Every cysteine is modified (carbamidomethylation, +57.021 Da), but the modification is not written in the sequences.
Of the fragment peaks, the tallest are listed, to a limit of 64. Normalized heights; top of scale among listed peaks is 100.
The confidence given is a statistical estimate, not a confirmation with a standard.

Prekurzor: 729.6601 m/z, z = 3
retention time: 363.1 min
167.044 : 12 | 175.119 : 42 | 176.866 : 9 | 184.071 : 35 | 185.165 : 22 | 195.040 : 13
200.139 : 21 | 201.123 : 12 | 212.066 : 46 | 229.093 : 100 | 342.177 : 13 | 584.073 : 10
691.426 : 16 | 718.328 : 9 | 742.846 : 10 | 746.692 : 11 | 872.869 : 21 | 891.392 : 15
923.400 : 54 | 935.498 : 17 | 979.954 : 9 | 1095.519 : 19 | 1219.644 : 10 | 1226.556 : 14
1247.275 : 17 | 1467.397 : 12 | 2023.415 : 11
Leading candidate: NNITTCQEMCEDLFQKR [99%]
Monoisotopic mass: 2185.9555 Da; Explained intensity: 61%; Backbone bonds with an ion: 8 of 16; From protein: Aminotransferase class I/classII large domain-containing protein (TRIADDRAFT_60600, B3S8N3); Location: 311-327; Observed mass: 2185.958 Da; Stretches of unproven order: T5-E8, E11-D12, L13-K16
Ion assignments: y1 at 175.119 | b2-NH3 at 212.066 | b2 at 229.093 | b3 at 342.177 | y5 at 691.426 | y13 2+ at 872.869 | y14 2+ at 923.400 | y7 at 935.498 | y15 2+ at 979.954 | y8 at 1095.519 | y9 at 1226.556

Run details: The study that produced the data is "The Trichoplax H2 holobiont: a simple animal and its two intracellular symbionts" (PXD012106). Sample from Trichoplax sp. H2. The sample: material: whole animals. The sample was digested using trypsin. Fragmentation by HCD; spectra measured on Q Exactive.